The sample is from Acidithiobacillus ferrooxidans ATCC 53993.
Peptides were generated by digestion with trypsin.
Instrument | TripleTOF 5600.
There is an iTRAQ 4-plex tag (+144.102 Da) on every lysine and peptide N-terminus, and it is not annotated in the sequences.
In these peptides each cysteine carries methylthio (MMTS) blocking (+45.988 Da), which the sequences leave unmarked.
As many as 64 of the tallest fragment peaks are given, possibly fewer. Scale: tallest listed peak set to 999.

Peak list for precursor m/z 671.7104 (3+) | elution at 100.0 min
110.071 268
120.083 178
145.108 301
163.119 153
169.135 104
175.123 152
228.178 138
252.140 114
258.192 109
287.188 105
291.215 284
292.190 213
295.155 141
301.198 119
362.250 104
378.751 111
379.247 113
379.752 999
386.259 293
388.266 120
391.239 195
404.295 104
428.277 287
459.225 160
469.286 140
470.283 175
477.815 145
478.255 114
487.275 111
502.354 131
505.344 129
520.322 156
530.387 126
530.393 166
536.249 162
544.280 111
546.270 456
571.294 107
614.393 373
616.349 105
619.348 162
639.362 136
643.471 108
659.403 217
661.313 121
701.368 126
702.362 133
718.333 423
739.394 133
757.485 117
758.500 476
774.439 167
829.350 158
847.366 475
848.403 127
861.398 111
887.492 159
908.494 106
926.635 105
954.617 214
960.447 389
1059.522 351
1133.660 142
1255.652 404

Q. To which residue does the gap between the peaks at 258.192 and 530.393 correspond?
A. Gap of 272.201 observed, consistent with residue mass 272.197 for lysine (K) with an iTRAQ 4-plex tag.

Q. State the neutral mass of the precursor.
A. 2012.109 Da, the result of (m/z minus 1.00728) times 3.

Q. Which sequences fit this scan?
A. LKIDPVVIEGDSFHR
Match confidence: very strong, 99%

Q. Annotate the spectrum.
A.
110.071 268 H immonium
120.083 178 F immonium
145.108 301 intact tag
163.119 153 n/a
169.135 104 n/a
175.123 152 n/a
228.178 138 n/a
252.140 114 n/a
258.192 109 b1
287.188 105 n/a
291.215 284 n/a
292.190 213 n/a
295.155 141 y2-NH3
301.198 119 n/a
362.250 104 n/a
378.751 111 n/a
379.247 113 n/a
379.752 999 b4^2
386.259 293 n/a
388.266 120 n/a
391.239 195 n/a
404.295 104 n/a
428.277 287 b5^2
459.225 160 n/a
469.286 140 n/a
470.283 175 n/a
477.815 145 b6^2
478.255 114 n/a
487.275 111 n/a
502.354 131 n/a
505.344 129 n/a
520.322 156 n/a
530.387 126 n/a
530.393 166 b2
536.249 162 n/a
544.280 111 n/a
546.270 456 y4
571.294 107 y10-NH3^2
614.393 373 n/a
616.349 105 n/a
619.348 162 n/a
639.362 136 n/a
643.471 108 b3
659.403 217 n/a
661.313 121 y5
701.368 126 n/a
702.362 133 n/a
718.333 423 y6
739.394 133 n/a
757.485 117 n/a
758.500 476 b4
774.439 167 n/a
829.350 158 y7-H2O
847.366 475 y7
848.403 127 n/a
861.398 111 n/a
887.492 159 n/a
908.494 106 n/a
926.635 105 n/a
954.617 214 b6
960.447 389 y8
1059.522 351 y9
1133.660 142 n/a
1255.652 404 y11

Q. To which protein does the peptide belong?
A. Phosphoribulokinase (DN052_05595, A0A2W1KUC0), residues 32 to 46.